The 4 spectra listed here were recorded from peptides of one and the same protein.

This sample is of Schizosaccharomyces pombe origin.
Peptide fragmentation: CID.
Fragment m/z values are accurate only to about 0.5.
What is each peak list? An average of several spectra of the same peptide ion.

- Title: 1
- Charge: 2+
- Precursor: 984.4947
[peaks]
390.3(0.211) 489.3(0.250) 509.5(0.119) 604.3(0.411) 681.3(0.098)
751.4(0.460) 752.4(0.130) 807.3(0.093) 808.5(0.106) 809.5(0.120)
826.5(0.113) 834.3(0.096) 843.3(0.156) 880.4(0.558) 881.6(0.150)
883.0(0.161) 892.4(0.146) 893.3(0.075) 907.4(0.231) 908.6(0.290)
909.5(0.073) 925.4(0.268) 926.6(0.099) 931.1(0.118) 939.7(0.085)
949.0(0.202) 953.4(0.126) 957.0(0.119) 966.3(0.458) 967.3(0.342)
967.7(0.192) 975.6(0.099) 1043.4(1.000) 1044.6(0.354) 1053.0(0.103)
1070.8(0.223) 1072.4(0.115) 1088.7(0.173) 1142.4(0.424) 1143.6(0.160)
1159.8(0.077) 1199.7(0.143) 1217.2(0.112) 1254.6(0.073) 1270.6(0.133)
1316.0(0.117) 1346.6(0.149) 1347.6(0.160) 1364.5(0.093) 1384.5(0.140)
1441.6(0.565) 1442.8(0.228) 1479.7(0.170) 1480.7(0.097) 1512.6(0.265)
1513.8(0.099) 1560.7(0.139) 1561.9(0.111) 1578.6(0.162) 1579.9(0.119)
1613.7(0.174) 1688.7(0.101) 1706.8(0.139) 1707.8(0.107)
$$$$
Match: LAVATAGNQVYEFDVQSR
Match probability: 0.99
Fragment matches:
m/z 390.3: y3
m/z 489.3: y4
m/z 604.3: y5
m/z 681.3: b8-NH3
m/z 751.4: y6
m/z 752.4: y6 isotope
m/z 807.3: y14++
m/z 808.5: b9-H2O
m/z 809.5: b9-NH3
m/z 826.5: b9
m/z 880.4: y7
m/z 881.6: y7 isotope
m/z 892.4: y16++
m/z 907.4: b10-H2O
m/z 908.6: b10-NH3
m/z 909.5: b10-NH3 isotope
m/z 925.4: b10
m/z 926.6: b10 isotope
m/z 975.6: parent-H2O++
m/z 1043.4: y8
m/z 1044.6: y8 isotope
m/z 1088.7: b11
m/z 1142.4: y9
m/z 1143.6: y9 isotope
m/z 1199.7: b12-H2O
m/z 1270.6: y10
m/z 1346.6: b13-H2O
m/z 1347.6: b13-NH3
m/z 1364.5: b13
m/z 1384.5: y11
m/z 1441.6: y12
m/z 1479.7: b14
m/z 1480.7: b14 isotope
m/z 1512.6: y13
m/z 1560.7: b15-H2O
m/z 1578.6: b15
m/z 1613.7: y14
m/z 1688.7: b16-H2O
m/z 1706.8: b16
m/z 1707.8: b16 isotope

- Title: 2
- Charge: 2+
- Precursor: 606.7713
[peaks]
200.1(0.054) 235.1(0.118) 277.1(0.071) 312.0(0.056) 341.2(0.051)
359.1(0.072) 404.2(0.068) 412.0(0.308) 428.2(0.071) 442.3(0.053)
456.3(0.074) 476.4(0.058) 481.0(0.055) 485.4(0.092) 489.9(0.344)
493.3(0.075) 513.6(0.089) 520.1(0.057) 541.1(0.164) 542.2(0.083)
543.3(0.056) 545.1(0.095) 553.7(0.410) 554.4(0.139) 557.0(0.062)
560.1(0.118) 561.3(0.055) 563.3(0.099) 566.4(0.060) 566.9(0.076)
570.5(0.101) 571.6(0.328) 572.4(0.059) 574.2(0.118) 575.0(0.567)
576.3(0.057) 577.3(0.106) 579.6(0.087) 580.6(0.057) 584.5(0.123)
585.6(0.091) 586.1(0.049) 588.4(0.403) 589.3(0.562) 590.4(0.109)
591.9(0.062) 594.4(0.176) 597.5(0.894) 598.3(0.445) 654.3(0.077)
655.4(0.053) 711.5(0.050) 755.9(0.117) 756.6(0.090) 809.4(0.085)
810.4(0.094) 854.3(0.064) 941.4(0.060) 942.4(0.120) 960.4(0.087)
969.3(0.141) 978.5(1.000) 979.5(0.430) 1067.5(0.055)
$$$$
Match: SM[+15.9949]PASFYEHK
Match probability: 0.95
Fragment matches:
m/z 235.1: b2
m/z 489.9: y8++
m/z 554.4: y9-H2O++
m/z 563.3: y9++
m/z 576.3: y4
m/z 597.5: parent-H2O++
m/z 810.4: y6
m/z 960.4: y8-H2O
m/z 978.5: y8
m/z 979.5: y8 isotope

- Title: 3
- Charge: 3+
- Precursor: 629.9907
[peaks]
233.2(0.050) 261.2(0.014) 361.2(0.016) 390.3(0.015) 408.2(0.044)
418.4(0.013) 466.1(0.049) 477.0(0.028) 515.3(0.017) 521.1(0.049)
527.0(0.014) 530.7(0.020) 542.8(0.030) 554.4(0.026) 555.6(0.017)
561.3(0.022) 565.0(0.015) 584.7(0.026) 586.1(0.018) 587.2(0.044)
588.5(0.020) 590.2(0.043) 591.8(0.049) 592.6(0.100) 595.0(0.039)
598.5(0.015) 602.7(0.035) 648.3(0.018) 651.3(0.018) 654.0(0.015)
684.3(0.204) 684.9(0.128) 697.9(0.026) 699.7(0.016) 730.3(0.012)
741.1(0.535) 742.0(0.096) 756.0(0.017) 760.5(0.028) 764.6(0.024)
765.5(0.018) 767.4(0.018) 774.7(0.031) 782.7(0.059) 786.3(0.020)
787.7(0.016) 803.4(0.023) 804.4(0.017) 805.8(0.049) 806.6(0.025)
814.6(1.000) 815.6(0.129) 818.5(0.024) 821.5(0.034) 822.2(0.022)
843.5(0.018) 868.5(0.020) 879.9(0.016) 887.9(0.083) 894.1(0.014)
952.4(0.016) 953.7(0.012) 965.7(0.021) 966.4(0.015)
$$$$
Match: LFM[+15.9949]LWNDHEVLLWR
Match probability: 0.99
Fragment matches:
m/z 233.2: a2
m/z 408.2: b3
m/z 477.0: y7++
m/z 592.6: y13+++ or b9-H2O++
m/z 684.3: y10++
m/z 741.1: y11++
m/z 764.6: b12++
m/z 803.4: b6-H2O
m/z 814.6: y12++
m/z 821.5: b6
m/z 887.9: y13++

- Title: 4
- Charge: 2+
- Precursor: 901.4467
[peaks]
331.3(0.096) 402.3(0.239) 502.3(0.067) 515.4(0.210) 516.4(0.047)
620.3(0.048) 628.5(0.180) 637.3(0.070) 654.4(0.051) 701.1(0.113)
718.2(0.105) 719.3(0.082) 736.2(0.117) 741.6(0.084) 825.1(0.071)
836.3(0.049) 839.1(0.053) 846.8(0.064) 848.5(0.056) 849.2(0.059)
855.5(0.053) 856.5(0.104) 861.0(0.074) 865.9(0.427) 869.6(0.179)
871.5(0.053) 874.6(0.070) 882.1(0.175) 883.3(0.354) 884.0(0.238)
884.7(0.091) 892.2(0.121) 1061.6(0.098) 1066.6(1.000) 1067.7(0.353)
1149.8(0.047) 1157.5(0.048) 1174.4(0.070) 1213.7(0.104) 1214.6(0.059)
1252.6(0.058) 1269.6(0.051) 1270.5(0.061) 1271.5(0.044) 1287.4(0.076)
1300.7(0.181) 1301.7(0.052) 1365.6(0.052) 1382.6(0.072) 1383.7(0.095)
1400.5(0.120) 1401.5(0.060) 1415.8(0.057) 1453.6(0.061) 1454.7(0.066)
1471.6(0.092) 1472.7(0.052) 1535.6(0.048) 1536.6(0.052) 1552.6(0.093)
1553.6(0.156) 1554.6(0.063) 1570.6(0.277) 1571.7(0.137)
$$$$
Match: SGQNDSM[+15.9949]PNNLLLAVGR
Match probability: 0.99
Fragment matches:
m/z 331.3: y3
m/z 402.3: y4
m/z 502.3: b5
m/z 515.4: y5
m/z 516.4: y5 isotope
m/z 628.5: y6
m/z 718.2: b7-H2O
m/z 736.2: b7
m/z 741.6: y7
m/z 855.5: y8
m/z 1061.6: b10
m/z 1066.6: y10
m/z 1067.7: y10 isotope
m/z 1157.5: b11-NH3
m/z 1174.4: b11
m/z 1213.7: y11
m/z 1214.6: y11 isotope
m/z 1269.6: b12-H2O
m/z 1270.5: b12-NH3
m/z 1271.5: b12-NH3 isotope
m/z 1287.4: b12
m/z 1300.7: y12
m/z 1301.7: y12 isotope
m/z 1382.6: b13-H2O
m/z 1383.7: b13-NH3
m/z 1400.5: b13
m/z 1401.5: b13 isotope
m/z 1415.8: y13
m/z 1453.6: b14-H2O
m/z 1454.7: b14-NH3
m/z 1471.6: b14
m/z 1472.7: b14 isotope
m/z 1552.6: b15-H2O
m/z 1570.6: b15
m/z 1571.7: b15 isotope

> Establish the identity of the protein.
U3 small nucleolar RNA-associated protein 4 (utp4, O60161).

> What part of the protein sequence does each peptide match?
SGQNDSMPNNLLLAVGR (25-41), LFMLWNDHEVLLWR (351-364), LAVATAGNQVYEFDVQSR (547-564), SMPASFYEHK (698-707).

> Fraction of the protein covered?
Sequence coverage is 8% (59 of 710 residues).